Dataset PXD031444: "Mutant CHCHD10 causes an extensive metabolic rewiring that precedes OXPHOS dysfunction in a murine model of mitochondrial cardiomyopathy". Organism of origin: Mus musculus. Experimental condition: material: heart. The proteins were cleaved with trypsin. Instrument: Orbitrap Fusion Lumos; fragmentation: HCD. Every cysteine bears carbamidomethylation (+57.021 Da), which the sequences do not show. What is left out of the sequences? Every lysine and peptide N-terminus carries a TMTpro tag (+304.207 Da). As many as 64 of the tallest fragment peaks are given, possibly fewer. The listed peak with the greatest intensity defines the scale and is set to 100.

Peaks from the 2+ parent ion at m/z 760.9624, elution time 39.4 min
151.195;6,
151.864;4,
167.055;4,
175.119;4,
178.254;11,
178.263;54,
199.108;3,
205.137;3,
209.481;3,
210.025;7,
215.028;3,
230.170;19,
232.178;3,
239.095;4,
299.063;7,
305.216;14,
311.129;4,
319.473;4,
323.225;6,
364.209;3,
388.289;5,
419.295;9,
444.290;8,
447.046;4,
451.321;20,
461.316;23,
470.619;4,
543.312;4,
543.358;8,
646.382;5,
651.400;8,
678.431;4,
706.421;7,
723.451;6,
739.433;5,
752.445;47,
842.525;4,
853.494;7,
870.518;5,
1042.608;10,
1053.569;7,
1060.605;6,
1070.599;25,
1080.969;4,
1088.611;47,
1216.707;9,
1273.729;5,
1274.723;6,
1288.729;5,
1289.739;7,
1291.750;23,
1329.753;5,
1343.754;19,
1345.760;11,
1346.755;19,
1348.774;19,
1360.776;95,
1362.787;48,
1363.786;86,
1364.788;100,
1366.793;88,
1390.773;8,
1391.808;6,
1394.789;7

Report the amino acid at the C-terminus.
Lysine, i.e. K.

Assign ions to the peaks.
451.32	y(1) +K
651.40	y(3) +AE
1060.61	y(6) +VYF
461.32	b(1) +R
723.45	b(3) +VY
870.52	b(4) +F
1070.60	b(6) +AE
543.36	b(2)-NH3
706.42	b(3)-NH3
853.49	b(4)-NH3
1053.57	b(6)-NH3
842.53	a(4)
1042.61	a(6)
752.45	precursor-NH3²⁺
305.22	cleaved tag

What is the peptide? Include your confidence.
RVYFAEK (probable, 90%)

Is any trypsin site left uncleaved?
1 (after R1).

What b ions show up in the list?
b1, b3, b4 and b6.

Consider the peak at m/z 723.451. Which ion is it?
What appears at m/z 723.451 is b(3), namely the first 3 residues (RVY), charge 1+.